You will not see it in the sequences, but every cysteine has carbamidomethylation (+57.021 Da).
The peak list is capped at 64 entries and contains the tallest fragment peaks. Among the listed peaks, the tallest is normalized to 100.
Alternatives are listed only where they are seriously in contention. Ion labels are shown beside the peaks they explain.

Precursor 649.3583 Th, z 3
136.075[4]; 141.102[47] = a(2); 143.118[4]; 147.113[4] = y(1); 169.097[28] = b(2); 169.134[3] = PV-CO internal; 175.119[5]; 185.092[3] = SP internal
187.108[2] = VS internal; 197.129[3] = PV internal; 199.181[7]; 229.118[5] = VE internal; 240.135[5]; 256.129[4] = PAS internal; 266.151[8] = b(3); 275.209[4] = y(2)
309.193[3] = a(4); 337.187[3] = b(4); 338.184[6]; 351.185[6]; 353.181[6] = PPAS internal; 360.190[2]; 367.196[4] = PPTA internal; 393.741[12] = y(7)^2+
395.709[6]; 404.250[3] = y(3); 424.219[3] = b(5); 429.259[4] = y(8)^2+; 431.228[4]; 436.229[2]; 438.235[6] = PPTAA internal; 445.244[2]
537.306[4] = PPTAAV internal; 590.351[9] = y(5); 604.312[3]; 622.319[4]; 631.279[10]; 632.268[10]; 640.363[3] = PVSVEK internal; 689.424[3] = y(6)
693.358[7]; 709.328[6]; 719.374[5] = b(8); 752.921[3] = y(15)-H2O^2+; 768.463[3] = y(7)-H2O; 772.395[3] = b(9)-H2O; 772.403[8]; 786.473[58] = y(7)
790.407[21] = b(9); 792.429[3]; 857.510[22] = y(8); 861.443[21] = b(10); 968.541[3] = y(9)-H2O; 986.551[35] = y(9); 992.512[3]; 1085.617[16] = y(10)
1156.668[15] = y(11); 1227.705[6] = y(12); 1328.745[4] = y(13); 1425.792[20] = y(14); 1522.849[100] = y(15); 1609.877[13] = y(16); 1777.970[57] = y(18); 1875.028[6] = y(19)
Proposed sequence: APPASPPTAAVEAPVSVEKK
Confidence in the match: 99%
Alternative assignments: none found
Molecular formula: C87H144N22O28; Precursor mass error: +0.5 ppm; Explained intensity: 85%; Bonds covered: 18 of 19; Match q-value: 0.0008; Observed mass: 1945.053 Da; Order not shown by the fragments: S16-V17

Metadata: Sampled organism(s): Arabidopsis thaliana. Conditions of this sample: material: seedlings; time: 14 days; extract: anti-GFP co-immunoprecipitate. Protease: trypsin. The experiment used Q Exactive as its mass spectrometer. The peak lists were processed by MaxQuant, which moves fragments of known charge to their 1+ m/z.